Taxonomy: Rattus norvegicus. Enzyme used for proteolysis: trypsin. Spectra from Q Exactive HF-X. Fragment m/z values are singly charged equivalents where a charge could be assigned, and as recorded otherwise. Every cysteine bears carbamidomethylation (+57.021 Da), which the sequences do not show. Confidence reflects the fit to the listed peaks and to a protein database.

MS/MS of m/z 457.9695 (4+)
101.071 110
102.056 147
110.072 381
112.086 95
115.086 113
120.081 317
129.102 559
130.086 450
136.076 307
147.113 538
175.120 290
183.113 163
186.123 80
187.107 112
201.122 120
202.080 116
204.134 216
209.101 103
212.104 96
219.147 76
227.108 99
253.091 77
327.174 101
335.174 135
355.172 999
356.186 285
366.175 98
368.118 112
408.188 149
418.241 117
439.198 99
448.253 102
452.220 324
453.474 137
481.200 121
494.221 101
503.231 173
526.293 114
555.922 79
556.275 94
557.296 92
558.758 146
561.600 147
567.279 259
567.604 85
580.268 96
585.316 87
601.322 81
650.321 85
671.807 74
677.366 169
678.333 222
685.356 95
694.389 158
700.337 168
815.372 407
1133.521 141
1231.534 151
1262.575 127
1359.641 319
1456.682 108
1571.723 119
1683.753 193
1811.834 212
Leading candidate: ESRPPEEREWDRDK (0.90)
Calculated monoisotopic mass: 1827.8500 Da | Bonds covered: 5 of 13 | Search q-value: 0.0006 | Source protein: Eukaryotic translation initiation factor 3 subunit A (Eif3a, Q1JU68) | Location: 1165-1178 | Measured neutral mass: 1827.849 Da | Order not fixed by the main ion series: E1-R3, E6-D11, R12-D13
Peak assignments: 102.056 [a(1)], 112.086 [imm. R-NH3], 129.102 [y(1)-H2O], 130.086 [y(1)-NH3], 147.113 [y(1)], 227.108 [b(4)-NH3^2+], 355.172 [b(3)-H2O], 418.241 [y(3)], 452.220 [b(4)-H2O], 558.758 [y(8)-NH3^2+], 671.807 [y(10)-NH3^2+], 1262.575 [y(9)], 1359.641 [y(10)], 1456.682 [y(11)]